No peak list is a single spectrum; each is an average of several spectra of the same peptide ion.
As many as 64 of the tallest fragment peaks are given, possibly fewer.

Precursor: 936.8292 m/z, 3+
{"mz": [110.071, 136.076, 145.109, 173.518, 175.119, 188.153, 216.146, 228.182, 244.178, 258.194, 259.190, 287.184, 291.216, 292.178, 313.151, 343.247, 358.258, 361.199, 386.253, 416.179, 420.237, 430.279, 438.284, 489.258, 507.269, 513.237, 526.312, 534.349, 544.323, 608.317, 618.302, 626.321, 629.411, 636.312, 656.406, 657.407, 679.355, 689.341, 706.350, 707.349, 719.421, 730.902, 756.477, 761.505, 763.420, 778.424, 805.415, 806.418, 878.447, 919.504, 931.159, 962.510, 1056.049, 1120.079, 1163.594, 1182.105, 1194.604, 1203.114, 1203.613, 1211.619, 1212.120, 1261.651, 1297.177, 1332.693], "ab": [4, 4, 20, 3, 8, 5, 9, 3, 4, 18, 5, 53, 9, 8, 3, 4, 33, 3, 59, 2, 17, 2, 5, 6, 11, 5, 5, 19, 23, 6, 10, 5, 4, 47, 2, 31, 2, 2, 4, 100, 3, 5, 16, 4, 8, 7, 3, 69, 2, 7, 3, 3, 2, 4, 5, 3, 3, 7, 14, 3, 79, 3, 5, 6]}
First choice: (itraq4)-AAVPSGASTGIYEALELRDNDK(itraq4)SR
Estimated confidence: 0.90
Other candidates: none
Mods: an iTRAQ 4-plex tag on the N-terminus and an iTRAQ 4-plex tag on K22 | Molecular formula: C114[13C]6H198N34[15N]2O41 | Matched intensity: 43% | Protein match: Enolase (ENO, Q8IJN7) | Position in protein: 35-58
Labelled peaks: Imm-Y = 136.076, intact tag = 145.109, y1 = 175.119, a1 = 188.153, b1 = 216.146, a2 = 259.190, b2 = 287.184, int(PSGA) = 313.151, a3 = 358.258, b3 = 386.253, y3 = 534.349, y11(2+) = 730.902, y5 = 763.420, y6 = 878.447, parent-17(3+) = 931.159, y17(2+) = 1056.049, y19(2+) = 1120.079, y20(2+) = 1163.594, y21-18(2+) = 1203.114, y21-17(2+) = 1203.613, y21(2+) = 1212.120, y22(2+) = 1261.651, y23(2+) = 1297.177

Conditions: The sample was prepared from Plasmodium falciparum. Spectra were acquired by HCD fragmentation.